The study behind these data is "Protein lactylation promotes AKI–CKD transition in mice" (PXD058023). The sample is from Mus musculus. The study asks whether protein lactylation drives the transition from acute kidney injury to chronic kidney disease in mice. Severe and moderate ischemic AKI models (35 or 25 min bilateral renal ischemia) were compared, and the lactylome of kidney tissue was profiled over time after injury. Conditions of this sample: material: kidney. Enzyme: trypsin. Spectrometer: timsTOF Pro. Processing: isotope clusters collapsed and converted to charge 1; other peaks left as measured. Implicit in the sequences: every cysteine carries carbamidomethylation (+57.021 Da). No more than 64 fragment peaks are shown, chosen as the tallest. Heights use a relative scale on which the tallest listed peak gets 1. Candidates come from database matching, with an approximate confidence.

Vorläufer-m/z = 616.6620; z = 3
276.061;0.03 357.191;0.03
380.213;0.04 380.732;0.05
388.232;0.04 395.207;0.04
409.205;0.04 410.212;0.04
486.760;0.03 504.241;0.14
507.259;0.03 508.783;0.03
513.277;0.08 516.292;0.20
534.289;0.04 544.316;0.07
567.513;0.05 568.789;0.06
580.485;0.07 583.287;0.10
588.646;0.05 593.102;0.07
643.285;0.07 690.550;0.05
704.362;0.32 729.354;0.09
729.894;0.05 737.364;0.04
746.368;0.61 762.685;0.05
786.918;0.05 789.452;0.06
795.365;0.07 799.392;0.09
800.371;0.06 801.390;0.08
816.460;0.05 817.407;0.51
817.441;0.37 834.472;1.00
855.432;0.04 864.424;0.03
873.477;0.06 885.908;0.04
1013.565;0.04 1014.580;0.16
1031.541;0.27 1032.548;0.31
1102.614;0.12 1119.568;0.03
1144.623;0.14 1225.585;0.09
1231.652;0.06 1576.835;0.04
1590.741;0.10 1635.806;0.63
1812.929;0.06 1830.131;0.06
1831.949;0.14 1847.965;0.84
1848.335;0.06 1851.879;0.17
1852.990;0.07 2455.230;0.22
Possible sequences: {"KGEIFELK[+86.0368]AELNNEK": 0.90}
Modifications: hydroxyisobutyrylation on K8
Precursor error: -1.9 ppm
Bond coverage: 8 of 14
Protein match: AP-2 complex subunit beta (Ap2b1, Q9DBG3)
Position in protein: 12-26
Taxon: Mus musculus
Precursor neutral mass: 1846.964 Da
Residues whose order the peaks leave open: K1-E6, E14-K15
Peak assignments:
504.241 → y4
746.368 → y6
817.407 → y7
409.205 → y7^2
1031.541 → y8
1144.623 → y9
704.362 → b6
817.441 → b7
516.292 → b8^2
1102.614 → b9
1231.652 → b10
729.894 → b12^2
786.918 → b13^2
799.392 → y7-H2O
800.371 → y7-NH3
1013.565 → b8-H2O
789.452 → a7
1847.965 → precursor
1032.548 → y8 M+1